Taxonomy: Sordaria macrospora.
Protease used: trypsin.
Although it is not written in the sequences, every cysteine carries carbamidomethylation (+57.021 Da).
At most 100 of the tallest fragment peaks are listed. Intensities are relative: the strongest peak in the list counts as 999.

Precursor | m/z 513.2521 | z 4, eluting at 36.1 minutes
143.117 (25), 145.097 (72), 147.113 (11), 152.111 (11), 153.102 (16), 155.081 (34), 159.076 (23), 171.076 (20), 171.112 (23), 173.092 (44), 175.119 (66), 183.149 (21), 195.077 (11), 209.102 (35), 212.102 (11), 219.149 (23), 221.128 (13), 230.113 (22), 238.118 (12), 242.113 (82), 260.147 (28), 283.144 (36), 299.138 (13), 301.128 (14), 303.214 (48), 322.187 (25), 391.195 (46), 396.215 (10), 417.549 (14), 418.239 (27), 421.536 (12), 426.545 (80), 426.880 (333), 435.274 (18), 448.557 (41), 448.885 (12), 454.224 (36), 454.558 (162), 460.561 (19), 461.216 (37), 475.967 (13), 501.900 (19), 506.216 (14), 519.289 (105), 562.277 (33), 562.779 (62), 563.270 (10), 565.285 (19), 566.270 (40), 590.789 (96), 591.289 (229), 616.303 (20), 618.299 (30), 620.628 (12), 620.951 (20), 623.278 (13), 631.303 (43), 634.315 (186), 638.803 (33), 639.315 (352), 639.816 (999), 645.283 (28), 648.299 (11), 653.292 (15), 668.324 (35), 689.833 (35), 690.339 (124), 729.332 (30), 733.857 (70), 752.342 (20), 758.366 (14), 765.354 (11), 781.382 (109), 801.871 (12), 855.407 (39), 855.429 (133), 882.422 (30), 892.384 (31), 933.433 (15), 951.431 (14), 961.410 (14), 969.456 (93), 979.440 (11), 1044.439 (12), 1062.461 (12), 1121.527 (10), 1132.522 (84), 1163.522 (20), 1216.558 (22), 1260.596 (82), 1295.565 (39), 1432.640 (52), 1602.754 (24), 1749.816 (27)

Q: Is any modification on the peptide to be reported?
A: None.

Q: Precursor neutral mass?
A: 2048.979 Da, found by subtracting 1.00728 from the m/z and multiplying the difference by 4.

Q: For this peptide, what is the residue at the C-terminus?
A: Lysine, symbol K.

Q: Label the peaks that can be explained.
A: 147.113 -> y1 +K; 303.214 -> y2 +R; 152.111 -> y2²⁺; 418.239 -> y3 +D; 519.289 -> y4 +T; 260.147 -> y4²⁺; 634.315 -> y5 +D; 781.382 -> y6 +F; 391.195 -> y6²⁺; 882.422 -> y7 +T; 969.456 -> y8 +S; 1132.522 -> y9 +Y; 648.299 -> y10²⁺ +Y; 1432.640 -> y11 +H; 752.342 -> y12²⁺ +A; 501.900 -> y12³⁺; 1602.754 -> y13 +V; 801.871 -> y13²⁺; 1749.816 -> y14 +F; 173.092 -> b2 +AT; 616.303 -> y5-H2O; 155.081 -> b2-H2O; 283.144 -> b3-H2O; 145.097 -> a2

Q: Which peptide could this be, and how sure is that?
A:
1. ATQFVAHYYSTFDTDRK - 90%

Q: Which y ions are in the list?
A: y1, y2, y3, y4, y5, y6, y7, y8, y9, y10, y11, y12, y13 and y14.

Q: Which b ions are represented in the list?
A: b2.

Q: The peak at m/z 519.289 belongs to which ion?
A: m/z 519.289: y4, the last 4 residues (TDRK), charge 1+.